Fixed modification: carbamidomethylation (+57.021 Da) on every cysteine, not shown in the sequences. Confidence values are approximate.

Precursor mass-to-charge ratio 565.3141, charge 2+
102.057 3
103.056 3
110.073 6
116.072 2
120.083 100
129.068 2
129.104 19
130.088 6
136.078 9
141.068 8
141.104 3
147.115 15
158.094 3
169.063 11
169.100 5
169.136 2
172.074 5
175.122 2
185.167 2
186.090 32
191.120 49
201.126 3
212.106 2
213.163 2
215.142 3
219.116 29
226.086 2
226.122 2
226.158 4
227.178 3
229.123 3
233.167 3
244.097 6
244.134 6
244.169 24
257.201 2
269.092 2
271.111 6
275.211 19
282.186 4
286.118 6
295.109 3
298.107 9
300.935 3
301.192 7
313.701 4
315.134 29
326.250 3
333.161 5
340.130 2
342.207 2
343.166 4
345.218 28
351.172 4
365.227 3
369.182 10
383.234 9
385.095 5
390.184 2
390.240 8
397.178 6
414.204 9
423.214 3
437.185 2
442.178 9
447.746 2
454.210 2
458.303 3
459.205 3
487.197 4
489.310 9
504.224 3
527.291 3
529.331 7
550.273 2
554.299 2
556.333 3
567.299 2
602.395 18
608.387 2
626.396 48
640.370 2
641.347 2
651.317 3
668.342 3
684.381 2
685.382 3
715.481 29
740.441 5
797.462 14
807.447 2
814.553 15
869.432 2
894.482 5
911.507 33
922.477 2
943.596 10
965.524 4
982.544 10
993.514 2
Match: FANGNPAITPK (confidence 0.99)
Share of listed intensity explained: 54%
Bond coverage: 9 of 10
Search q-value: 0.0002
Source protein: Glycoside hydrolase family 13 protein (RAK27_08040, A0AAW9JPM0)
Taxon: Carnobacterium maltaromaticum
Measured neutral mass: 1128.614 Da
Fragment annotation: 120.083 immonium F; 129.104 y_1-H2O; 130.088 y_1-NH3; 141.104 internal-PA-CO; 147.115 y_1; 169.100 internal-PA; 172.074 internal-NG; 191.120 a_2; 212.106 internal-NP; 215.142 internal-IT; 219.116 b_2; 226.158 y_2-H2O; 244.169 y_2; 282.186 internal-PAI; 286.118 internal-NGN; 313.701 y_6(2+); 333.161 b_3; 345.218 y_3; 383.234 internal-PAIT; 390.184 b_4; 447.746 y_9-NH3(2+); 458.303 y_4; 487.197 b_5-NH3; 504.224 b_5; 608.387 y_6-H2O; 626.396 y_6; 740.441 y_7; 797.462 y_8; 869.432 b_9-NH3; 894.482 y_9-NH3; 911.507 y_9; 965.524 y_10-NH3; 982.544 y_10
Probable co-eluting peptide: ANEVILVDKK/2 at m/z 564.84, with 186.090 b_2; 275.211 y_2; 315.134 b_3; 390.240 y_3; 414.204 b_4; 489.310 y_4; 527.291 b_5; 602.395 y_5; 640.370 b_6; 715.481 y_6; 814.553 y_7; 943.596 y_8

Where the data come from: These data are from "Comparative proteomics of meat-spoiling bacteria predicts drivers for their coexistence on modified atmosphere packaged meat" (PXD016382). Sample details: material: bacterial cells; medium: meat simulation medium; time: exponential growth phase. Cleaved with trypsin. The spectra come from Q Exactive HF-X, and fragmentation was by HCD.